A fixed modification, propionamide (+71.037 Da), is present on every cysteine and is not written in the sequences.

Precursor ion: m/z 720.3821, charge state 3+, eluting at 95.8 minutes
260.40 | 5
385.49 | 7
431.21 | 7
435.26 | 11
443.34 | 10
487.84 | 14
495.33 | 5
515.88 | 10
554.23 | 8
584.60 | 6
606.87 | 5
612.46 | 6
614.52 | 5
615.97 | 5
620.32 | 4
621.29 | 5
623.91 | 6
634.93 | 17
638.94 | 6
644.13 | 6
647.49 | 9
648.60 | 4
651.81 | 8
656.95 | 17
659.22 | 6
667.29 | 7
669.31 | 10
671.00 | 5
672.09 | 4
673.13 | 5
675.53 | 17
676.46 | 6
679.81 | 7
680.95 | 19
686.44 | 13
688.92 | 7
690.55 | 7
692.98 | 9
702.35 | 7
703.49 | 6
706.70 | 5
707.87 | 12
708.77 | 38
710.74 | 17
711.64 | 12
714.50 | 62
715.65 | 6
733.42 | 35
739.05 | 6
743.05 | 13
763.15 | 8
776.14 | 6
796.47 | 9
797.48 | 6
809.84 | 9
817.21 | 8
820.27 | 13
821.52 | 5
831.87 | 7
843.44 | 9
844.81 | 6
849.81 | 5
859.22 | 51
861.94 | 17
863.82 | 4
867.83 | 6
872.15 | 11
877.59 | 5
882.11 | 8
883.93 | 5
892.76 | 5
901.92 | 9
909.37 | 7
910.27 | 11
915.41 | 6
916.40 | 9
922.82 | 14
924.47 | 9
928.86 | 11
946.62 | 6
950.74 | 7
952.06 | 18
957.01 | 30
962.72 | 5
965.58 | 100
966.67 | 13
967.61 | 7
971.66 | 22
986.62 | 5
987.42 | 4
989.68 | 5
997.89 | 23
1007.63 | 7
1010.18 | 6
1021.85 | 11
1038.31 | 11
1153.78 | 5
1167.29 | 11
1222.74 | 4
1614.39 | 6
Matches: {"EQGKEELLEEIQPLRGYK": "highly likely, 90%"}
Modified residues: none
Monoisotopic mass: 2158.1270 Da
Mass error: -1.2 ppm
Share of listed intensity explained: 18%
Protein's organism: Eubacterium maltosivorans
Order not shown by the fragments: E1-Q2, E5-E10, I11-Q12, P13-K18
Fragment ions: b4 (443.34) | y8++ (487.84) | b5-H2O (554.23) | y16+++ (634.93) | y6 (733.42) | b7-H2O (796.47) | b7-H2O 13C (797.48) | b14-H2O++ (809.84) | y7-H2O (843.44) | y14++ (859.22) | b8-H2O (909.37) | b16-H2O++ (916.40) | y15++ (922.82)

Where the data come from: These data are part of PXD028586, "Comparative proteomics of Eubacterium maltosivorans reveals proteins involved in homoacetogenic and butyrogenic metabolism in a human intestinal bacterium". The sample is from Eubacterium maltosivorans. Recorded for this sample: material: cells; time: late exponential phase. Protease for the digest: trypsin. For these measurements the instrument was LTQ Orbitrap and fragmentation was done by CID. MS2 resolution: low (0.5 m/z tolerance).